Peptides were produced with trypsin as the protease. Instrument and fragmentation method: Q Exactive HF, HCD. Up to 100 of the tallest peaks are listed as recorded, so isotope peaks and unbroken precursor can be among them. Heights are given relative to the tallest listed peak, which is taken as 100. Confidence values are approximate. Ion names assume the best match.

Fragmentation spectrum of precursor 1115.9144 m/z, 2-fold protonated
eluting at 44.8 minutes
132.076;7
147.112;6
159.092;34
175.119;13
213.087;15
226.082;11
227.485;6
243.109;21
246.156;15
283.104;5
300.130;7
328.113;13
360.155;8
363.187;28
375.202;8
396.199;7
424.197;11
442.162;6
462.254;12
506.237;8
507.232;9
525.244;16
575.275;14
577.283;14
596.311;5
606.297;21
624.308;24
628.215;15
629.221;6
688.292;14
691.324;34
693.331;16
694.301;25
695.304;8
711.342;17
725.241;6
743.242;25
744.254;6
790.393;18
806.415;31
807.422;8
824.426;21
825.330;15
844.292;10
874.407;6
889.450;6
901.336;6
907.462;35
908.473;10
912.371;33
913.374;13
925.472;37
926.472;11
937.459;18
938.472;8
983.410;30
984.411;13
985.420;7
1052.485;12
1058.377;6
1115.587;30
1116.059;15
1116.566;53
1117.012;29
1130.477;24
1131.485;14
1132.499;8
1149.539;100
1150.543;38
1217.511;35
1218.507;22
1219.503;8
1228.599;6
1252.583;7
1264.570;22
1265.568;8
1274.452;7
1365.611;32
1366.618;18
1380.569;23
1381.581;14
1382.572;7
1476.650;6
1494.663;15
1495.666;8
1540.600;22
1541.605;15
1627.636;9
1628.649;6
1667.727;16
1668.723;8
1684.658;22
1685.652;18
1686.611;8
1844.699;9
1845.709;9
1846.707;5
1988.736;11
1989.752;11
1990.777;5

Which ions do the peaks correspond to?
- y1, 175.119
- y2, 246.156
- y3, 375.202
- y4, 506.237
- y6, 694.301
- y8, 912.371
- y9, 983.410
- y10, 1130.477
- y11, 1217.511
- y12, 1380.569
- y13, 1540.600
- y14, 1627.636
- y15, 1684.658
- y16, 1844.699
- y18, 1988.736
- b2, 243.109
- b3, 300.130
- b2-17, 226.082
- b3-17, 283.104
- y6 iso1, 695.304
- y8 iso1, 913.374
- y9 iso1, 984.411
- y9 iso2, 985.420
- y10 iso1, 1131.485
- y11 iso1, 1218.507
- y11 iso2, 1219.503
- y12 iso1, 1381.581
- y13 iso1, 1541.605
- y14 iso1, 1628.649
- y15 iso1, 1685.652
- y16 iso1, 1845.709
- y16 iso2, 1846.707
- y18 iso1, 1989.752

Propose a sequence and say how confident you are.
1. NQGSC(+57.02)GSC(+57.02)YSFASMGMMEAR: very likely
Likely interfering peptide: ASAGHTVSITPDDGGADDWETDPDFVNDVSEK (3+), giving y1 147.112, y3 363.187, y4 462.254, b6 525.244, y5 577.283, b7 624.308, y6 691.324, b8 711.342, y7 790.393, b9 824.426, b10 925.472, y8 937.459, y9 1052.485, y10 1149.539, b13 1252.583, y11 1264.570, y12 1365.611, b15 1366.618, y13 1494.663